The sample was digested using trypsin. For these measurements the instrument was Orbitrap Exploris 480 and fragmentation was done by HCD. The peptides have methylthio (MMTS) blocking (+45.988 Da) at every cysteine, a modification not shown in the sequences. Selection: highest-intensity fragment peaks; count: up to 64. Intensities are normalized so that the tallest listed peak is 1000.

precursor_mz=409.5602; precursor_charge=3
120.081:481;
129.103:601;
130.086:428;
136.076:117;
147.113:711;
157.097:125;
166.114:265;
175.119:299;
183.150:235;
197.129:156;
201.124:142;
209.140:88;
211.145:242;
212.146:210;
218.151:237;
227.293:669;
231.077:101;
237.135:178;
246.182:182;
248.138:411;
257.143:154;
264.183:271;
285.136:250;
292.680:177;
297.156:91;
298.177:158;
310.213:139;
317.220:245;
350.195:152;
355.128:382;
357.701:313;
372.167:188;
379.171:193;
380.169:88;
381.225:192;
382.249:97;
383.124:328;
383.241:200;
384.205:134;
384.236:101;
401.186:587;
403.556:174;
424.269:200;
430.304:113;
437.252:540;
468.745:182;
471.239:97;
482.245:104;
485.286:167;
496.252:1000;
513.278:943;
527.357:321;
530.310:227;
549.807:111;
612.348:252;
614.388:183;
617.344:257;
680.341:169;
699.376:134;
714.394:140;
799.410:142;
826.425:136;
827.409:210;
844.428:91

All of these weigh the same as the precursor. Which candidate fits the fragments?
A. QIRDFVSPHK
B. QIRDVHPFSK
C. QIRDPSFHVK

Answer: C (QIRDPSFHVK).

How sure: 99%
Assigned peaks:
m/z 496.25: b4-NH3
m/z 513.28: b4
m/z 147.11: y1
m/z 129.10: y1-H2O
m/z 120.08: immonium F
m/z 130.09: y1-NH3
m/z 248.14: b4-H2O++
m/z 357.70: y6++
m/z 617.34: y5
m/z 285.14: internal FH
m/z 530.31: y4
m/z 827.41: b7-NH3
m/z 383.24: y3
m/z 381.23: b3-NH3
m/z 372.17: internal SFH
m/z 246.18: y2
m/z 237.14: internal HV
m/z 403.56: parent-H2O+++
m/z 680.34: b6-NH3
m/z 485.29: a4
m/z 257.14: b4++
m/z 714.39: y6
m/z 826.43: b7-H2O
m/z 384.21: internal FHV
m/z 549.81: y9++
m/z 482.25: b8-H2O++
m/z 471.24: internal SFHV
m/z 297.16: b5-NH3++
m/z 844.43: b7
m/z 209.14: internal HV-CO